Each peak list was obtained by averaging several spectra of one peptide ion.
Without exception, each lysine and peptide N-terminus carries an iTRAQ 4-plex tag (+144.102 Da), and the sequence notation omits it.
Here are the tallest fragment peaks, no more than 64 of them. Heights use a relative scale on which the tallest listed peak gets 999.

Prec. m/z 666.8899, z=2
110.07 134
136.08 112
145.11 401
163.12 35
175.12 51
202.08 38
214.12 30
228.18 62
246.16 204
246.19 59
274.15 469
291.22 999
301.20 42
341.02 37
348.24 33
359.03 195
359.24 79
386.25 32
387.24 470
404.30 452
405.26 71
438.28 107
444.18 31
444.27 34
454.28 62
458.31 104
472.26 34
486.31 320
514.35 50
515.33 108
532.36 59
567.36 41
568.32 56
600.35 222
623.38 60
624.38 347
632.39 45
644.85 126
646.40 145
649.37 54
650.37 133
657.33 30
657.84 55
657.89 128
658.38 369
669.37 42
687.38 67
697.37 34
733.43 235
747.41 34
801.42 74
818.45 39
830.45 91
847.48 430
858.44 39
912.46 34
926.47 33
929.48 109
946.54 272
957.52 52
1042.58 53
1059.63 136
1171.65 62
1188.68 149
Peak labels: 145.11: intact tag, 202.08: internal NS, 214.12: internal VN, 246.16: a1, 274.15: b1, 291.22: y1, 359.24: a2, 387.24: b2, 404.30: y2, 444.18: internal NSNQ, 458.31: a3, 486.31: b3, 514.35: y3-H2O, 515.33: y3-NH3, 532.36: y3, 600.35: b4, 646.40: y4, 657.89: p-H2O²⁺, 658.38: p-NH3²⁺, 669.37: b5-H2O, 687.38: b5, 733.43: y5, 801.42: b6, 830.45: y6-NH3, 847.48: y6, 912.46: b7-NH3, 929.48: b7, 946.54: y7, 1059.63: y8
Top candidate: EIVNSNQIK
Estimated confidence: 99%
Elemental formula: C52[13C]6H101N15[15N]2O18; Calculated monoisotopic mass: 1331.7652 Da; Explained intensity: 71%; Backbone bonds with an ion: 8 of 8

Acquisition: The sample under study is from Plasmodium falciparum. The fragmentation method was HCD.